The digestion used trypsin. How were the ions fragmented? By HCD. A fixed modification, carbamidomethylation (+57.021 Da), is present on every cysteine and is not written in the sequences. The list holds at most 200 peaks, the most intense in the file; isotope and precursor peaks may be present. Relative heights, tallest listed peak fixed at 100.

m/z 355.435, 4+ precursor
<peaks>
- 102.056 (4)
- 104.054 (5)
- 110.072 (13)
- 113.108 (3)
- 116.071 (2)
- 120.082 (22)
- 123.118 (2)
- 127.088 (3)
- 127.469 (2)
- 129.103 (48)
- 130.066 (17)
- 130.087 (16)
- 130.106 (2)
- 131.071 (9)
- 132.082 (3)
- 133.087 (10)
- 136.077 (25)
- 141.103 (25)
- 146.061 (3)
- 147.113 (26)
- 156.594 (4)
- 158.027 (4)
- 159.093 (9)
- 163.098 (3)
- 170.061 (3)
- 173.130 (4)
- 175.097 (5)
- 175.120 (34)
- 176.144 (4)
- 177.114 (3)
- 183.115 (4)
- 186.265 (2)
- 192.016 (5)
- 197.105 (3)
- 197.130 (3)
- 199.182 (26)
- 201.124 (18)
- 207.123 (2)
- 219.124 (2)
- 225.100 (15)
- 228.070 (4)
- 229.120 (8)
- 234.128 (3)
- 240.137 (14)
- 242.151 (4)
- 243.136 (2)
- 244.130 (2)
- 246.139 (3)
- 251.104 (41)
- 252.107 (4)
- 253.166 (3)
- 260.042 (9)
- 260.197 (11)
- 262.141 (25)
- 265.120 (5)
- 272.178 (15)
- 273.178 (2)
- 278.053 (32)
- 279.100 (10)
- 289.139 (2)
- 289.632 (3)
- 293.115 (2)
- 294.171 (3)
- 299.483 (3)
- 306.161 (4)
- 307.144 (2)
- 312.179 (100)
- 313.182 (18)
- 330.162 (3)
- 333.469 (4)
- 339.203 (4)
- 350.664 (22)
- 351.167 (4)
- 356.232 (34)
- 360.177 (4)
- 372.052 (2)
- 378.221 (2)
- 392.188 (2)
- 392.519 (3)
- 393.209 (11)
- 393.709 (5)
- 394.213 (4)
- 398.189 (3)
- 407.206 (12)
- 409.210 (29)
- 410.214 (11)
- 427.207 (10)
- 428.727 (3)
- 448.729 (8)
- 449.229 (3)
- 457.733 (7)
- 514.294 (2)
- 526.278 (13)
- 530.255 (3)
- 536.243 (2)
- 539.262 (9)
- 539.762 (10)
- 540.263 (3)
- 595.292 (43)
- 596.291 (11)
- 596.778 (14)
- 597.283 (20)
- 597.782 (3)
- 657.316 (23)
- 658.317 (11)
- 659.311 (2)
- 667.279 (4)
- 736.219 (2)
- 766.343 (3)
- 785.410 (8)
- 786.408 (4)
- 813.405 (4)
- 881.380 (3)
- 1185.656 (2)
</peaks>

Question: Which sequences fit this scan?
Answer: LIDYEKMVDHR
Posterior probability: 99%
Could also be: nothing close

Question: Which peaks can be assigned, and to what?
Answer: imm E 102.056, imm M 104.054, imm H 110.072, imm Y 136.077, y2++ 156.594, y1+ 175.120, a2+ 199.182, y2-H2O+ 294.171, y2+ 312.179, y2+ isotope 313.182, y6++ 393.209, y6++ isotope 393.709, y6++ 2nd isotope 394.213, y9+++ 398.189, y3+ 427.207, y7-H2O++ 448.729, y7-H2O++ isotope 449.229, y7++ 457.733, y4+ 526.278, y8-H2O++ 530.255, y8++ 539.262, y8++ isotope 539.762, y8++ 2nd isotope 540.263, y9++ 596.778, y9++ isotope 597.283, y9++ 2nd isotope 597.782, y5+ 657.316, y5+ isotope 658.317, y6+ 785.410, y6+ isotope 786.408

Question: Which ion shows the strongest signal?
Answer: The peak at m/z 312.179 is assigned to y2+, which represents the last 2 residues (HR), charge 1+.

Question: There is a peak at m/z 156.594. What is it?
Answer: The identity of the m/z 156.594 peak is y2++: the last 2 residues (HR), charge 2+.

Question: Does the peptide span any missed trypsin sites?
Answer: 1: after K6.

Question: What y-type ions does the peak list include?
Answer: y1, y2, y3, y4, y5, y6, y7, y8 and y9.